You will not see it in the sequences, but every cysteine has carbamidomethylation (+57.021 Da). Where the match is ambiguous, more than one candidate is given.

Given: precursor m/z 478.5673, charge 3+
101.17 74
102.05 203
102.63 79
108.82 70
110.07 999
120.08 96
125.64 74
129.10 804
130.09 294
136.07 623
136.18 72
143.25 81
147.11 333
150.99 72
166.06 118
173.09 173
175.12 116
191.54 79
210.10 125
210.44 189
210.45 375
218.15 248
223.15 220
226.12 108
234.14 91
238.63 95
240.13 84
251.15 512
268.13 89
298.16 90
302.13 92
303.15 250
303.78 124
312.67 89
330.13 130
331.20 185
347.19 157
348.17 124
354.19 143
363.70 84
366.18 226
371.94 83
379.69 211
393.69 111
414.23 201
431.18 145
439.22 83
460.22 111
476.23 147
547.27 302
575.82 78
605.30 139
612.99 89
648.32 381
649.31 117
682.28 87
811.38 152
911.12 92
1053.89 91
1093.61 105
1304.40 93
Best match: HLDKEYTAEEAK (0.99)
Mods: none; Formula: C62H96N16O23; Precursor neutral mass: 1432.680 Da
Peak annotations: y1 147.11, y2 218.15, y3 347.19, y4 476.23, y5 547.27, y6 648.32, y7 811.38, b2 251.15, b3 366.18, b6++ 393.69, y1-H2O 129.10, y1-NH3 130.09, b3-H2O 348.17, b4-H2O++ 238.63, b5-H2O 605.30, b5-H2O++ 303.15, a2 223.15, int. TA 173.09, int. TAE 302.13, int. AEE 330.13, int. TAEE 431.18, immonium E 102.05, immonium H 110.07, immonium Y 136.07

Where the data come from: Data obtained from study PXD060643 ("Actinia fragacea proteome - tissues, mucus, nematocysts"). Sample from Actinia fragacea. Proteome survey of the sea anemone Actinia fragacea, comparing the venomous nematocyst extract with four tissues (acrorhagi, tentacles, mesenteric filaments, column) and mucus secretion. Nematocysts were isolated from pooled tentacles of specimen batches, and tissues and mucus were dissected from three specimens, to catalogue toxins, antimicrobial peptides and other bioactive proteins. Experimental condition: extract: SDT buffer protein extract, trypsin digest. Cleavage enzyme: trypsin. Tandem mass spectra were obtained on Q Exactive HF by means of HCD fragmentation.